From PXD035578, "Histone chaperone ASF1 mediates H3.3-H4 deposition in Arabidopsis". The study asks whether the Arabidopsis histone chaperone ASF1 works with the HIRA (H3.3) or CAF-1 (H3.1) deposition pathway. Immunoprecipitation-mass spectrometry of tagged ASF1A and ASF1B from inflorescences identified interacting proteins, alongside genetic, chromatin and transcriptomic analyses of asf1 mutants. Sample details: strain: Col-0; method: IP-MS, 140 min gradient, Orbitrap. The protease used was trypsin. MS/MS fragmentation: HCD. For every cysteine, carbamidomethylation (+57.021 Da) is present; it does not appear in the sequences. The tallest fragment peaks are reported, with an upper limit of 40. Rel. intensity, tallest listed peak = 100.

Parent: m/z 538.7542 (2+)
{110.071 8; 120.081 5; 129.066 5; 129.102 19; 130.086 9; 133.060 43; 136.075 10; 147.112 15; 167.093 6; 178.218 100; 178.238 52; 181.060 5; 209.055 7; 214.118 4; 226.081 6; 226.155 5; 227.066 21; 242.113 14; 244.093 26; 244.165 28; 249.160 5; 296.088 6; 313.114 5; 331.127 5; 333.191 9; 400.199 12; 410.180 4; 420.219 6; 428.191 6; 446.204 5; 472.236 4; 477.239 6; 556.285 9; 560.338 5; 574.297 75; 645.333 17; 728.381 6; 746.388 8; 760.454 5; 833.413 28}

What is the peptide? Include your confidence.
DQSTAPGSWK
Certainty: 99%

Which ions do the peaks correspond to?
y5 at 574.297, y8 at 833.413, b2 at 244.093, b2-NH3 at 227.066, y1-H2O at 129.102, y6 at 645.333, y1 at 147.112, int. PGS at 242.113, y2 at 333.191, y5-H2O at 556.285, y1-NH3 at 130.086, y7 at 746.388, int. PGSW at 428.191, y4 at 477.239, y3 at 420.219, b2-H2O at 226.081, b3-H2O at 313.114, b3 at 331.127, y9-H2O 2+ at 472.236